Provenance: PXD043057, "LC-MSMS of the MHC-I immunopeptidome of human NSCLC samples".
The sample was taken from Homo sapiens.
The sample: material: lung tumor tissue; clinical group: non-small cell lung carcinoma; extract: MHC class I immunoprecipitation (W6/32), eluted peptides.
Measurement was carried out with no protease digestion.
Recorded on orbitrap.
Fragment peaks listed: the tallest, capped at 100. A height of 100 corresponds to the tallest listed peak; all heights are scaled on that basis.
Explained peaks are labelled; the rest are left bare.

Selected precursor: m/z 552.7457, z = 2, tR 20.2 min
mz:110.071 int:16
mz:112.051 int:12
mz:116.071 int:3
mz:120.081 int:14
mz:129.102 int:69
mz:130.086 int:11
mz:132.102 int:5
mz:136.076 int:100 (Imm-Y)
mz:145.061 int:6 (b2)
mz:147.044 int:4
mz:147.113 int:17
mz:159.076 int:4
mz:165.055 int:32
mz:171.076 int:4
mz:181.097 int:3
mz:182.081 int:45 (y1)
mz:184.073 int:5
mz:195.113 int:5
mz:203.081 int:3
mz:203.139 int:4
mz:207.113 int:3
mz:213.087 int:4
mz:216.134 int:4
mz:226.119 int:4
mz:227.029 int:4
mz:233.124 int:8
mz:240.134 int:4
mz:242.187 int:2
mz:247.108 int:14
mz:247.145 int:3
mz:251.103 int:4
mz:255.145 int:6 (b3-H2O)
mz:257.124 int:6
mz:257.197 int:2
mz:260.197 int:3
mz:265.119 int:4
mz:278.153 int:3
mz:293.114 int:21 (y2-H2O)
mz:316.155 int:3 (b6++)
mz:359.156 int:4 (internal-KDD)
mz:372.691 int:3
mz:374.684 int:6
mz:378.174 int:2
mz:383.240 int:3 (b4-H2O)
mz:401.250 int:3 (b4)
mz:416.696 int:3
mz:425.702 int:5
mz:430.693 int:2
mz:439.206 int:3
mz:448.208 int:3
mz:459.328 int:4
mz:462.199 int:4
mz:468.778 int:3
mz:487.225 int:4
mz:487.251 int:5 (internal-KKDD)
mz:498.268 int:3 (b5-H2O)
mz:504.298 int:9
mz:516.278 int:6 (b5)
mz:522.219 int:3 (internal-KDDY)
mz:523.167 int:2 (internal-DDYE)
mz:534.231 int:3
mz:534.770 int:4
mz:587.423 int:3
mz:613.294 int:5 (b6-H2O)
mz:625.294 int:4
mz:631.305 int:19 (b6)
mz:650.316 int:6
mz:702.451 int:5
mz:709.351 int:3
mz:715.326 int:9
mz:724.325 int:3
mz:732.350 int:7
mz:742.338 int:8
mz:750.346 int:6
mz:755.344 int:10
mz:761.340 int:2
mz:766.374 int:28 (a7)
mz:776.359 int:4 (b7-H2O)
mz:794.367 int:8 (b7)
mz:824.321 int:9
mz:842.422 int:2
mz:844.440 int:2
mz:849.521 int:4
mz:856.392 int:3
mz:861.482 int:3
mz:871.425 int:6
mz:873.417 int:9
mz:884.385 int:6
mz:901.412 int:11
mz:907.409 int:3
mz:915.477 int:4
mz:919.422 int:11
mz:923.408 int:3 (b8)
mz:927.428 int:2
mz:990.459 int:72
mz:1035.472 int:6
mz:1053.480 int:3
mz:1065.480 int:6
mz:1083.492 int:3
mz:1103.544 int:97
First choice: GSKKDDYEY
Confidence in the match: 99%
Lower-ranked matches: none
Modifications: none
Formula: C48H69N11O19
Calculated mass: 1103.4771 Da
Precursor error: -0.2 ppm
Matched intensity: 29%
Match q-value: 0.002
Source protein: Geranylgeranyl transferase type-2 subunit beta (RABGGTB, P53611)
Residues: 31-39
Species: Homo sapiens
Stretches of unproven order: G1-S2